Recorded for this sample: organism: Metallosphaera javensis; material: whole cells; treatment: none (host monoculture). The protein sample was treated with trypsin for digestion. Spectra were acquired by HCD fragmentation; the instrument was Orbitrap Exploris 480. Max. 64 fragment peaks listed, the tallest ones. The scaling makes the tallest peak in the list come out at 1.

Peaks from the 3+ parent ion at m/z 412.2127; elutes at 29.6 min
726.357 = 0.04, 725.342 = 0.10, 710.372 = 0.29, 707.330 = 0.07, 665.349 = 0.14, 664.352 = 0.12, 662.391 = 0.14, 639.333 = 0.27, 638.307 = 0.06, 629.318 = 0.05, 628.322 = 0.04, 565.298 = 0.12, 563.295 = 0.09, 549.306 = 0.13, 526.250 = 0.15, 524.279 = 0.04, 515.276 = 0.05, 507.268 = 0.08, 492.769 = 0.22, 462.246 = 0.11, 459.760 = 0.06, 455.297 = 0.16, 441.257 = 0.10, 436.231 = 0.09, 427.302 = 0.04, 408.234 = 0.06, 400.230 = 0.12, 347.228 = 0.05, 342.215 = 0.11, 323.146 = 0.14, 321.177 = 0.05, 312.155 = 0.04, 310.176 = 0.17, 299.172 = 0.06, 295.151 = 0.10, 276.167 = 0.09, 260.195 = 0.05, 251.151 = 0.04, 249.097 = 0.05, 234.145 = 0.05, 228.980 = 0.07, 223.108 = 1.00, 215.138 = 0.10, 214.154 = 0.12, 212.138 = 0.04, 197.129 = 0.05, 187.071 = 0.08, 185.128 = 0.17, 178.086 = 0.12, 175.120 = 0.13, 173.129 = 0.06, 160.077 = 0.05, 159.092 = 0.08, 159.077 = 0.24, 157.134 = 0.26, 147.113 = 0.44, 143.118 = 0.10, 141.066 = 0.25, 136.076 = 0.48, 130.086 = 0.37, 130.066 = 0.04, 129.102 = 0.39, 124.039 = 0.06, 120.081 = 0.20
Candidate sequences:
- SYGGAHIAMSIK, confident, 99%
Mods: none | Calculated monoisotopic mass: 1233.6176 Da | Explained intensity: 41% | Measured neutral mass: 1233.616 Da | Residues the ladder does not order: S1-Y2, G3-A5, A8-M9
Peaks accounted for: a2 = 223.108, Y immonium = 136.076, y1 = 147.113, y1-H2O = 129.102, y1-NH3 = 130.086, y10²⁺ = 492.769, internal GGAH = 323.146, y6 = 662.391, y5 = 549.306, y7²⁺ = 400.230, y11-H2O²⁺ = 565.298, y2 = 260.195, y3 = 347.228